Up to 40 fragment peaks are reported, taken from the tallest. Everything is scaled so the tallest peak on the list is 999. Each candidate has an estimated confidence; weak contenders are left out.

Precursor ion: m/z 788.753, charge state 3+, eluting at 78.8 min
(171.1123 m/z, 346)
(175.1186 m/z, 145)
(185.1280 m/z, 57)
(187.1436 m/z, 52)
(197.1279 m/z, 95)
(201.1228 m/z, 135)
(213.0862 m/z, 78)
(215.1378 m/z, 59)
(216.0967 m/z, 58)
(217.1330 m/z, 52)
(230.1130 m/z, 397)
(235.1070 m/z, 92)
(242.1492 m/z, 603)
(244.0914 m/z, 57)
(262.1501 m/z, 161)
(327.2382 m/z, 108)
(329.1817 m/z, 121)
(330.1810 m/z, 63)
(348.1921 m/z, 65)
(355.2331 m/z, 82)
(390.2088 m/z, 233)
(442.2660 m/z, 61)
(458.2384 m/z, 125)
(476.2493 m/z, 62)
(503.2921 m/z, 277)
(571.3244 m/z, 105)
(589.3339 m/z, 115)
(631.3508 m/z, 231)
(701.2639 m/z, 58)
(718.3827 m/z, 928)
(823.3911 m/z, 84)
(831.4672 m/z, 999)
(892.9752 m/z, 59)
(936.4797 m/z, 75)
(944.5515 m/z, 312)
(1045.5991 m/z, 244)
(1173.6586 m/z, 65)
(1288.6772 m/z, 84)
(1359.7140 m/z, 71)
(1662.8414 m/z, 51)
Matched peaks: b2 at 171.1123 | y1 at 175.1186 | int(IA) at 185.1280 | int(TI-CO) at 187.1436 | int(TI-H2O) at 197.1279 | int(IS) at 201.1228 | int(TI) at 215.1378 | int(SQ) at 216.0967 | int(QT) at 230.1130 | int(SF) at 235.1070 | b3 at 242.1492 | int(DQ) at 244.0914 | y2 at 262.1501 | a4 at 327.2382 | int(LSQ) at 329.1817 | int(ISF-H2O) at 330.1810 | int(ISF) at 348.1921 | b4 at 355.2331 | y3 at 390.2088 | b5 at 442.2660 | y4 at 503.2921 | b6-H2O at 571.3244 | b6 at 589.3339 | y5 at 631.3508 | y6 at 718.3827 | y7 at 831.4672 | y8 at 944.5515 | y9 at 1045.5991 | y10 at 1173.6586 | y11 at 1288.6772 | y12 at 1359.7140
Best match: GIAISFISSEADQTILSQIQSR - confident, 99%
PTMs: none
Chemical formula: C102H170N28O36
Bonds covered: 17 of 21
Source protein: RNA helicase (helicase_5, B7GEM2)

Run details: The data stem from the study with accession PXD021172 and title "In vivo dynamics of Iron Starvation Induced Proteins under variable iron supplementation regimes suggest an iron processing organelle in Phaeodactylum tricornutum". The sample material stems from Phaeodactylum tricornutum. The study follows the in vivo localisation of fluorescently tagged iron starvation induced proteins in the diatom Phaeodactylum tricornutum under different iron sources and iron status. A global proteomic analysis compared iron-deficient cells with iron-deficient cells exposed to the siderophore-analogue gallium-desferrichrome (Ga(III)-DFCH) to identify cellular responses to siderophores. Sample details: material: cells. Peptides were generated by digestion with trypsin. Run on Q Exactive Plus.